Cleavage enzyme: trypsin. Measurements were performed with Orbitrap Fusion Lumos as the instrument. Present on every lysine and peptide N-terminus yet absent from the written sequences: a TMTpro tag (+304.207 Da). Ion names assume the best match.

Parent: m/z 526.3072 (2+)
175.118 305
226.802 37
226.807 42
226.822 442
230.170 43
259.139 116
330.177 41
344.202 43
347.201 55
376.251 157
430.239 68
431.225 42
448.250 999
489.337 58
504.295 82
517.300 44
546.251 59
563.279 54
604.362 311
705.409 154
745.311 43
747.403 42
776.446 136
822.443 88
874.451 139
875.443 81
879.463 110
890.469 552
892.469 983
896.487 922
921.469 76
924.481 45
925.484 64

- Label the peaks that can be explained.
  175.118 y1, 347.201 y3, 448.250 y4, 563.279 y5, 376.251 b1, 489.337 b2, 604.362 b3, 705.409 b4, 776.446 b5, 259.139 y2-NH3, 330.177 y3-NH3, 430.239 y4-H2O, 431.225 y4-NH3, 546.251 y5-NH3, 517.300 p-H2O++

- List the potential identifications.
  AIDTATR, confident, 99%

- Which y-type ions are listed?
  y1, y3, y4 and y5.

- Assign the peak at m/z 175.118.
  m/z 175.118, ion y1, the last residue (R), charge 1+.

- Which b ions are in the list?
  b1, b2, b3, b4 and b5.